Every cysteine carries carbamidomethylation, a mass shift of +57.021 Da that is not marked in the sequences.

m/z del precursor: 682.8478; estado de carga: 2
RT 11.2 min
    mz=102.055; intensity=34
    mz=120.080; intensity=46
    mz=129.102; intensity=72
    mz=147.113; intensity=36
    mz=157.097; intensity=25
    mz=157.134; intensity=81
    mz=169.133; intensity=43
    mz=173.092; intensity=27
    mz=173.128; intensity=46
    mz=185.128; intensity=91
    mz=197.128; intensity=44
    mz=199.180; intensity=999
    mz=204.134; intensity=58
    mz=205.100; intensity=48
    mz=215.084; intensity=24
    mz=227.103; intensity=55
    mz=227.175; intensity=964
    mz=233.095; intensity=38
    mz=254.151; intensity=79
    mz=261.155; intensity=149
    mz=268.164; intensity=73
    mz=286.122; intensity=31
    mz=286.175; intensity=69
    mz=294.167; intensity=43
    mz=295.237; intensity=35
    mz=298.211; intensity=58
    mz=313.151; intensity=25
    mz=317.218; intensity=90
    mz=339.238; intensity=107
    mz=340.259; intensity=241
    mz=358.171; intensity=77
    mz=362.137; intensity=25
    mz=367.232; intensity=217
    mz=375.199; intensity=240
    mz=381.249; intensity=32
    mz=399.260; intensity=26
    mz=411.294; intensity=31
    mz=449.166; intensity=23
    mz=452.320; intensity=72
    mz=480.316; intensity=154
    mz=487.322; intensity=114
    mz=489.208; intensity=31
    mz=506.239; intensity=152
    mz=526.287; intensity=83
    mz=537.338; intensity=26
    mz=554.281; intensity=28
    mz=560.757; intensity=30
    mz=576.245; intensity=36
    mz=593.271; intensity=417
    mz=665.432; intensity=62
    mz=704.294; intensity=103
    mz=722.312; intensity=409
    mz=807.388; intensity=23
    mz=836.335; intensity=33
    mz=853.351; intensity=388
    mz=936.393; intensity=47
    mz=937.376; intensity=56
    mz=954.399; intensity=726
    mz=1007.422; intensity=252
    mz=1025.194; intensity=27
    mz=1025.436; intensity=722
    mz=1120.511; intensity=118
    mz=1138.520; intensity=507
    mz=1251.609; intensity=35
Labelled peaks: 102.055 is immonium E, 129.102 is y1-H2O, 147.113 is y1, 157.134 is int. LA-CO, 173.092 is int. AT, 185.128 is int. LA, 199.180 is a2, 204.134 is y2, 205.100 is int. TM-CO, 215.084 is int. TM-H2O, 227.175 is b2, 233.095 is int. TM, 261.155 is y3, 268.164 is int. LAT-H2O, 286.175 is int. LAT, 298.211 is int. LLA, 340.259 is b3, 358.171 is y4-NH3, 362.137 is int. TME, 375.199 is y4, 399.260 is int. LLAT, 411.294 is b4, 449.166 is int. TMES, 489.208 is y5-NH3, 506.239 is y5, 560.757 is y11-H2O(2+), 576.245 is y6-NH3, 593.271 is y6, 722.312 is y7, 853.351 is y8, 936.393 is y9-H2O, 937.376 is y9-NH3, 954.399 is y9, 1007.422 is y10-H2O, 1025.436 is y10, 1120.511 is y11-H2O, 1138.520 is y11, 1251.609 is y12
Suggested sequence: LLLATMESMNGGK (99%)
Modified residues: none
Elemental formula: C57H101N15O19S2
Share of listed intensity explained: 82%
Bonds covered: 12 of 12
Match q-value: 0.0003
Neutral mass: 1363.681 Da
Residues whose order the peaks leave open: none

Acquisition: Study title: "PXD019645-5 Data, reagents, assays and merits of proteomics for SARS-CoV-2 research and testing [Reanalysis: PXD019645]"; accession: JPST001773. The digestion used trypsin. The instrument was Orbitrap Fusion Lumos.